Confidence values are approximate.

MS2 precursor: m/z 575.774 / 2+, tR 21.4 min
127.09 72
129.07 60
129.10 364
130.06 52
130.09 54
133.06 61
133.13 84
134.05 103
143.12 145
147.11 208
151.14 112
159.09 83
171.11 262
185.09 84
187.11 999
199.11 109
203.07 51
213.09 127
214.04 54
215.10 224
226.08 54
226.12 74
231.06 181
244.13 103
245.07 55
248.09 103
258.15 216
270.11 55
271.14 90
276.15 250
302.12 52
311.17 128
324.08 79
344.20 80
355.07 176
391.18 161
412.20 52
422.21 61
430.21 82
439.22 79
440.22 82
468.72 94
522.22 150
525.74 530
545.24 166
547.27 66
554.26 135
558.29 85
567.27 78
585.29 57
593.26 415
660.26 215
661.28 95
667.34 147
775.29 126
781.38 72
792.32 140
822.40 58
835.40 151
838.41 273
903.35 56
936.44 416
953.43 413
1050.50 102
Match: DVTK[GG]AMDEK
Estimated probability: 99%
Modifications: a diglycine remnant of ubiquitin on K4
Calculated mass: 1149.5336 Da
Intensity explained: 41%
Bonds covered: 7 of 8
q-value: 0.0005
Source protein: ATP-dependent 6-phosphofructokinase, muscle type (PFKM, P08237)
Peaks accounted for: 129.10 y1-18; 130.09 y1-17; 147.11 y1; 187.11 a2; 215.10 b2; 258.15 y2-18; 271.14 b4-17^2; 276.15 y2; 391.18 y3; 468.72 y7^2; 522.22 y4; 558.29 b4; 567.27 parent-17^2; 593.26 y5; 835.40 y6; 936.44 y7
Likely also present: KDWDDDQND (2+), giving 134.05 y1; 244.13 b2; 248.09 y2; 545.24 b4; 660.26 b5; 775.29 b6; 903.35 b7

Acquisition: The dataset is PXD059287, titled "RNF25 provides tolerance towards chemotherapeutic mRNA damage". The sample was prepared from Homo sapiens. Experimental condition: strain: HAP1; material: cells; dose: 5 µM; time: 4 hours; extract: diGly (ubiquitin remnant) peptide enrichment. Proteins were cut into peptides with trypsin. Which instrument and fragmentation? Q Exactive Plus and HCD.